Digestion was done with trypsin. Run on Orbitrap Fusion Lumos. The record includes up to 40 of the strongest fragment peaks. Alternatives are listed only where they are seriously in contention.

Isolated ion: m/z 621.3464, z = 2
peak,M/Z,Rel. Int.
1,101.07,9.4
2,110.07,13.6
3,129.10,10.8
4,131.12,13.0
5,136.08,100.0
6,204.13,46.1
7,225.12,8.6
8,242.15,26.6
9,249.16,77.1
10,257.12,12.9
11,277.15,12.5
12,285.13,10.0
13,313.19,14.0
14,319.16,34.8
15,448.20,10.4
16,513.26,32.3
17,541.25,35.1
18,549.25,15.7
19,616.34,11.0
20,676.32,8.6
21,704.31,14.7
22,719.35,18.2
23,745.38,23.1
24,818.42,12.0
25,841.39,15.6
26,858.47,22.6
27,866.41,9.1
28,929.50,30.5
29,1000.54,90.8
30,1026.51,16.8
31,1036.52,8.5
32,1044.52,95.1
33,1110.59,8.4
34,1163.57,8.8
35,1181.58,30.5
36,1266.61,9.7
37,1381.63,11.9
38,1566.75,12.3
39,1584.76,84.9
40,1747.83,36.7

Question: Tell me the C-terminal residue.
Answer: Arginine, R.

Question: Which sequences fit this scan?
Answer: LQAALEQALER
Estimated confidence: confident
Competing matches: none close

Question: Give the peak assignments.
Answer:
| m/z | ion |
|---|---|
| 616.34 | y_5 |
| 745.38 | y_6 +E |
| 858.47 | y_7 +L |
| 929.50 | y_8 +A |
| 1000.54 | y_9 +A |
| 242.15 | b_2 +LQ |
| 313.19 | b_3 +A |
| 1110.59 | y_10-H2O |
| 225.12 | b_2-NH3 |
| 101.07 | Imm-Q |

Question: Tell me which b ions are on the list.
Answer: b2 and b3.